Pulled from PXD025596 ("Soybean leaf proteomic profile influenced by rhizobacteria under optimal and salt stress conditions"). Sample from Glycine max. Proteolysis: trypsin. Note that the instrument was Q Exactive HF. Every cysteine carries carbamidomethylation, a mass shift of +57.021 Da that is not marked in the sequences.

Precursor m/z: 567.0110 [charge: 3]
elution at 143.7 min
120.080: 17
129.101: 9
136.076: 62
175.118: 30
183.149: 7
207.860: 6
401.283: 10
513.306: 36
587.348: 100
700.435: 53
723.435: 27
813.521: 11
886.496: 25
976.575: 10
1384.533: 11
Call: KSSPLPIYLIGELLR
Certainty: secure
PTMs: none | Chemical formula: C80H135N19O21 | Theoretical neutral mass: 1698.0080 Da | Mass error: +1.9 ppm | Matched intensity: 88% | Cleavages seen: 7 of 14 | Stretches of unproven order: K1-L5, P6-I7, G11-E12
Fragment assignments:
ion	m/z
y1	175.118
y3	401.283
y5	587.348
y6	700.435
y7	813.521
y8	976.575
b5	513.306
b7	723.435
b8	886.496
imm(Y)	136.076